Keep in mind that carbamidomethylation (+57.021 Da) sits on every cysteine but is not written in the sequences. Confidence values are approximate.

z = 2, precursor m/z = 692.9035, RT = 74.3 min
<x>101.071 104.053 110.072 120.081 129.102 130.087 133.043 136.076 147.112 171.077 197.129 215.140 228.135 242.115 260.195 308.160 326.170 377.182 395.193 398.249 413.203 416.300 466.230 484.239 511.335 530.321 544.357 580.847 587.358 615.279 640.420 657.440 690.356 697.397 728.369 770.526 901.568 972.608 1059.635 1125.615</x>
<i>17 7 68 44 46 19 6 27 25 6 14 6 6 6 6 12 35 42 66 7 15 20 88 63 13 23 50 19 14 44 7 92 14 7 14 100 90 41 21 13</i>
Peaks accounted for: imm. Q at 101.071, imm. M at 104.053, y1-H2O at 129.102, y1-NH3 at 130.087, y1 at 147.112, a2 at 197.129, LT internal at 215.140, y2 at 260.195, b3-H2O at 308.160, b3 at 326.170, b4-H2O at 395.193, LQR internal at 398.249, b4 at 413.203, y3 at 416.300, b5-H2O at 466.230, b5 at 484.239, LLQR internal at 511.335, y9++ at 530.321, y4 at 544.357, y10++ at 580.847, b6 at 615.279, y5-NH3 at 640.420, y5 at 657.440, b7 at 728.369, y6 at 770.526, y7 at 901.568, y8 at 972.608, y9 at 1059.635, b10 at 1125.615
Proposed peptides:
- [-17.0265]-QLTSAMLLQRLK	confident
Modified residues: cyclisation to pyroglutamate on the N-terminus | Elemental formula: C61H109N17O17S | Bonds covered: 10 of 11 | Source protein: E3 SUMO-protein ligase PIAS2 (PIAS2, O75928) | Organism: Homo sapiens | Measured neutral mass: 1383.792 Da

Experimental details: Source species: Homo sapiens. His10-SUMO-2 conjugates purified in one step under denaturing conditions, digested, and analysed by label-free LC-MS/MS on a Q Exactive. Experimental condition: strain: U2OS; treatment: untreated; time: 0 h; extract: His10-SUMO-2 conjugate purification (denaturing). Digestion was done with trypsin. The peptide ions were fragmented by HCD.